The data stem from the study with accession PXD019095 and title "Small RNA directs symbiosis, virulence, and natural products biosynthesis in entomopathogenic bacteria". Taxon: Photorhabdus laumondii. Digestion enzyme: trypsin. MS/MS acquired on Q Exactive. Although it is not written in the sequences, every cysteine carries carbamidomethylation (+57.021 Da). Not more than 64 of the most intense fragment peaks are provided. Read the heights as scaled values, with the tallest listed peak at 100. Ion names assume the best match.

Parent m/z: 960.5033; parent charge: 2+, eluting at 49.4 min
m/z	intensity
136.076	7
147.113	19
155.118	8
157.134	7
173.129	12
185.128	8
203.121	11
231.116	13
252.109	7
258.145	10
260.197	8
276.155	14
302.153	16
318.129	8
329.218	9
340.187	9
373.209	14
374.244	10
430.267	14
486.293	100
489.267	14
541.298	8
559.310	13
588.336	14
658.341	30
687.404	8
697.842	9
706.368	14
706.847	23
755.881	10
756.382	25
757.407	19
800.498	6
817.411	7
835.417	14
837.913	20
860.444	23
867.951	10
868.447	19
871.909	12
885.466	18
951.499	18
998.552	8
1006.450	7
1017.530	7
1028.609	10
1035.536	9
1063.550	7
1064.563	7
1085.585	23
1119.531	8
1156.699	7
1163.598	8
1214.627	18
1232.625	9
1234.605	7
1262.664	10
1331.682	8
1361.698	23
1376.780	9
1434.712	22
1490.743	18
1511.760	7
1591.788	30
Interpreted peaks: 147.113 y1, 276.155 y2, 486.293 y4, 658.341 y6, 757.407 y7, 885.466 y8, 998.552 y9, 1085.585 y10, 1214.627 y11, 1361.698 y12, 1490.743 y13, 1591.788 y14, 860.444 y15++, 329.218 b3, 430.267 b4, 559.310 b5, 835.417 b7, 1035.536 b9, 1163.598 b10, 1262.664 b11, 1434.712 b13, 258.145 y2-H2O, 868.447 y8-NH3, 541.298 b5-H2O, 817.411 b7-H2O, 1017.530 b9-H2O, 173.129 a2, 951.499 precursor-H2O++, 340.187 internal PLE
Assignment: SLKTEFESIQVGDPLEK, very strong
Formula: C85H138N20O30
Mass error: +1.7 ppm
Intensity explained: 59%
Cleavages seen: 13 of 16
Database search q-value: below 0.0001
Taxon: Photorhabdus laumondii
Observed mass: 1918.992 Da
Stretches of unproven order: S1-L2, G12-D13, P14-L15
Probably co-isolated: ALNDEGYKDILVVDNLK (2+), giving 185.128 b2, 260.197 y2, 374.244 y3, 489.267 y4, 588.336 y5, 687.404 y6, 800.498 y7, 1006.450 b9, 1028.609 y9, 1119.531 b10, 1156.699 y10, 1232.625 b11, 1331.682 b12, 1376.780 y12